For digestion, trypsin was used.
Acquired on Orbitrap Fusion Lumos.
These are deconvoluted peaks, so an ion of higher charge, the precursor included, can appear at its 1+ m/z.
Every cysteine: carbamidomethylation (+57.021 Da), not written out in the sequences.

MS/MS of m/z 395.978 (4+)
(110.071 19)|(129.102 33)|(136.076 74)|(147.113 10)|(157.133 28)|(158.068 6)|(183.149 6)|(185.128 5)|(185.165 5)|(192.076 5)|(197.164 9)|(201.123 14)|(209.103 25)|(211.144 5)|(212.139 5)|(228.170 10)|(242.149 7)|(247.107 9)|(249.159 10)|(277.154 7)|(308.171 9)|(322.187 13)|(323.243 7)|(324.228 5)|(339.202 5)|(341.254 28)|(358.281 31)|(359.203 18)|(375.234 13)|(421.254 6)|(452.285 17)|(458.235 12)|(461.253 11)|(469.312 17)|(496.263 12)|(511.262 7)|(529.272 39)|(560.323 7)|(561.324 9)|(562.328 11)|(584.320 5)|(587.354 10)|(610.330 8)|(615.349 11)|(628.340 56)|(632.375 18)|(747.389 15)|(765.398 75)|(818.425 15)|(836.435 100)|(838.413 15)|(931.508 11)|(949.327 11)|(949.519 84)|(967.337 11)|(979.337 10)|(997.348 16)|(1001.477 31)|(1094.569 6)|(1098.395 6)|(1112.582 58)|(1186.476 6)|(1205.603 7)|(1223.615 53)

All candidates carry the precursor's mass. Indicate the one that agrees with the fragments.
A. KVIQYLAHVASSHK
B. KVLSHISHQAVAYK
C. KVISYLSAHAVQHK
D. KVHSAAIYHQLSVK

A = KVIQYLAHVASSHK.

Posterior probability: 99%
Labelled peaks: 147.113 = y1+; 458.235 = y4+; 529.272 = y5+; 628.340 = y6+; 765.398 = y7+; 836.435 = y8+; 949.519 = y9+; 1112.582 = y10+; 228.170 = b2+; 341.254 = b3+; 469.312 = b4+; 632.375 = b5+; 562.328 = b10++; 129.102 = y1-H2O+; 511.262 = y5-H2O+; 610.330 = y6-H2O+; 747.389 = y7-H2O+; 818.425 = y8-H2O+; 931.508 = y9-H2O+; 1094.569 = y10-H2O+; 1223.615 = y11-NH3+; 211.144 = b2-NH3+; 323.243 = b3-H2O+; 324.228 = b3-NH3+; 452.285 = b4-NH3+; 615.349 = b5-NH3+; 157.133 = internal LA-CO; 185.128 = internal LA; 209.103 = internal AH; 242.149 = internal IQ; 249.159 = internal YL-CO; 277.154 = internal YL; 308.171 = internal AHV; 322.187 = internal LAH; 421.254 = internal LAHV; 110.071 = imm. H; 136.076 = imm. Y